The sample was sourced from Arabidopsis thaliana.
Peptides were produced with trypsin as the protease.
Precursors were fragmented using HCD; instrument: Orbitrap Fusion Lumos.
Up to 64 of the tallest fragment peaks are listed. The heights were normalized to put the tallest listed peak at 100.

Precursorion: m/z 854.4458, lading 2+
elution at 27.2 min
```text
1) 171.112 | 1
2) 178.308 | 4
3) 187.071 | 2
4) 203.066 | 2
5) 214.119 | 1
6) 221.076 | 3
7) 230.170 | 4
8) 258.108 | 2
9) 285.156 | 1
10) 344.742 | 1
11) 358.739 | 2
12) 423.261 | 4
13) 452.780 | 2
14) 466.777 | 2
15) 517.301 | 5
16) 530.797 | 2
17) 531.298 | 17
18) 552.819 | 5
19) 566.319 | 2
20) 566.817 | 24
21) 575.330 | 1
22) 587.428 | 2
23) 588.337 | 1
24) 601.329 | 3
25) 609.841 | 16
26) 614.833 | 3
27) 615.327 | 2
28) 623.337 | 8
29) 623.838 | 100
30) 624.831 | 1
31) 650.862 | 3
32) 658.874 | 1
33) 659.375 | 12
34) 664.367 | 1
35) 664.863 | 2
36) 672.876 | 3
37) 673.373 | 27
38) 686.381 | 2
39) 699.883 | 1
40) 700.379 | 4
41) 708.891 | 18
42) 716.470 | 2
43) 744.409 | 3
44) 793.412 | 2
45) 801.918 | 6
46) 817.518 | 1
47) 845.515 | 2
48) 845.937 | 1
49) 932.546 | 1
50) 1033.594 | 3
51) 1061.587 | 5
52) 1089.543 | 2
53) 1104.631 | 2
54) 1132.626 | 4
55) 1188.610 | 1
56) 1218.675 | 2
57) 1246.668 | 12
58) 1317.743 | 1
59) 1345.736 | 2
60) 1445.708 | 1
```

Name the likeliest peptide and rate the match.
- (tmt)-K(tmt)EESEANVAADS	99%

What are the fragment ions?
b7(2+) 623.838
b8(2+) 673.373
b6(2+) 566.817
b9(2+) 708.891
b7 1246.668
b11(2+) 801.918
b5 1061.587
b6 1132.626
b9-17(2+) 700.379
cleaved tag 230.170
b7-18(2+) 614.833
a5 1033.594
b10(2+) 744.409
y2 221.076
b7-17(2+) 615.327
b8-17(2+) 664.863
b1 587.428
b3 845.515
b11-17(2+) 793.412
b8 1345.736
AAD internal 258.108
AD internal 187.071
b2 716.470
a7 1218.675
y2-18 203.066
a6 1104.631
b4 932.546
b9-18(2+) 699.883
precursor-17(2+) 845.937
ANV internal 285.156
VA internal 171.112
a8 1317.743
NV internal 214.119
b8-18(2+) 664.367
a3 817.518

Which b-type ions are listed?
b1, b2, b3, b4, b5, b6, b7, b8, b9, b10 and b11.